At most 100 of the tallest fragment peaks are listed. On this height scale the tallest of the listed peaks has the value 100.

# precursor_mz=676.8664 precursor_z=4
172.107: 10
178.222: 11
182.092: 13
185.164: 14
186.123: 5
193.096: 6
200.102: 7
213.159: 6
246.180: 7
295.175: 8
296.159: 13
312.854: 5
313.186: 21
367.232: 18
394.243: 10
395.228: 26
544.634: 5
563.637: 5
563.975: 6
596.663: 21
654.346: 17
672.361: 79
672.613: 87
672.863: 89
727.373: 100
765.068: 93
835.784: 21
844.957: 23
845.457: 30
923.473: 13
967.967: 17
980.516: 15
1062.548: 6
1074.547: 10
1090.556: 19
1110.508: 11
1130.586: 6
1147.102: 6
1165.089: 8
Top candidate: QALVIGYGDVGKGSAQSLRQEGMIVK (0.90)
Modified residues: none
Formula: C117H198N34O37S
Calculated mass: 2703.4378 Da
Intensity explained: 86%
Cleavages seen: 9 of 25
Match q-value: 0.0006
Measured neutral mass: 2703.436 Da
Residues the ladder does not order: Q1-A2, G6-Y7, G8-D9, K12-I24, V25-K26
Fragment matches:
m/z 727.373: y21+++
m/z 765.068: y22+++
m/z 672.863: parent-NH3++++ iso1
m/z 672.613: parent-NH3++++
m/z 672.361: parent-H2O++++
m/z 845.457: y16++ iso1
m/z 395.228: b4-NH3
m/z 844.957: y16++
m/z 313.186: b3
m/z 596.663: y17+++
m/z 835.784: y24+++
m/z 1090.556: y21++
m/z 980.516: y19++
m/z 185.164: int LV-CO
m/z 182.092: b2-H2O
m/z 296.159: b3-NH3
m/z 394.243: b4-H2O
m/z 172.107: a2
m/z 1165.089: b23-NH3++
m/z 295.175: b3-H2O
m/z 246.180: y2
m/z 200.102: b2
m/z 213.159: int LV
m/z 563.975: y16+++ iso1
m/z 1147.102: y22++
m/z 544.634: y15+++
m/z 563.637: y16+++
m/z 186.123: int GK

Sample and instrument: Digestion enzyme: trypsin. Setup: Orbitrap Fusion Lumos, HCD.